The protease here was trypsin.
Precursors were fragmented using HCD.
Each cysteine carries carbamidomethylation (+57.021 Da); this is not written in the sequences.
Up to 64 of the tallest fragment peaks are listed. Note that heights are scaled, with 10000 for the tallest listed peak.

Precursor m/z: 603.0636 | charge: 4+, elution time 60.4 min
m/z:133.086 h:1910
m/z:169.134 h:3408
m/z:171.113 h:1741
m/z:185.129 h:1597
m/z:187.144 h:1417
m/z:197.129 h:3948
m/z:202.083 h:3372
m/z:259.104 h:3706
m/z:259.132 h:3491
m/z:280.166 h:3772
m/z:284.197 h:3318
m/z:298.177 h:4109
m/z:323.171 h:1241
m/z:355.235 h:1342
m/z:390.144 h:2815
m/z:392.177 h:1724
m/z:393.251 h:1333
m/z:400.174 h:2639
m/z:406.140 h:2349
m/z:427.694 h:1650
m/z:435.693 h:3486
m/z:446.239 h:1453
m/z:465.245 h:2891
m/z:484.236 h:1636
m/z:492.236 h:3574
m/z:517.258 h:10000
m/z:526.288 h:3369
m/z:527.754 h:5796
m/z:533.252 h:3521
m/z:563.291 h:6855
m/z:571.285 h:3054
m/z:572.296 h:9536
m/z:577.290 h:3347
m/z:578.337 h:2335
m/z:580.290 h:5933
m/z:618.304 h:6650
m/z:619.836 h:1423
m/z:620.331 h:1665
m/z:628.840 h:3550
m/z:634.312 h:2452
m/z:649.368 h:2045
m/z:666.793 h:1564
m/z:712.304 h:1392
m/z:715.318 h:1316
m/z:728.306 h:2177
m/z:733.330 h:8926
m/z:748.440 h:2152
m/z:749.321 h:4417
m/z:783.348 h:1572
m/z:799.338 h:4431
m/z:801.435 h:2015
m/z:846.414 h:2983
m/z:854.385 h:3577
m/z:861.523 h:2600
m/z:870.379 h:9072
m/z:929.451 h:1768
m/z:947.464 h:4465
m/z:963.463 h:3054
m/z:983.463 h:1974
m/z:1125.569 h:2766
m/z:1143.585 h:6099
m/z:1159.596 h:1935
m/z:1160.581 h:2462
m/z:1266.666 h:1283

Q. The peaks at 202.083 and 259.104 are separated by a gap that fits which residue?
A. The match is glycine (G): gap 57.021, residue mass 57.021.

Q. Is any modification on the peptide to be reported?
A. Yes, it has oxidation on M4.

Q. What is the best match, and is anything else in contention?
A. NSGM[Oxidation]PPGAAAIAVLPVTLDTPMNR
How sure: confident, 99%

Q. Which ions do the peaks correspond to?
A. 169.134 (int(PV-CO)), 171.113 (int(AV)), 185.129 (int(AI)), 197.129 (int(PV)), 202.083 (b2), 259.104 (b3), 259.132 (y4++), 280.166 (int(PVT-H2O)), 284.197 (int(IAV)), 298.177 (int(PVT)), 323.171 (int(PPGA)), 355.235 (int(AIAV)), 406.140 (b4), 465.245 (int(PPGAAA)), 517.258 (y4), 526.288 (int(PVTLD)), 563.291 (y10-H2O++), 572.296 (y10++), 618.304 (y5), 619.836 (y11-H2O++), 620.331 (y11-NH3++), 628.840 (y11++), 715.318 (y6-H2O), 728.306 (b8), 733.330 (y6), 799.338 (b9), 846.414 (y7), 870.379 (b10), 929.451 (y8-H2O), 947.464 (y8), 983.463 (b11), 1125.569 (y10-H2O), 1143.585 (y10)

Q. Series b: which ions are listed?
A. b2, b3, b4, b8, b9, b10 and b11.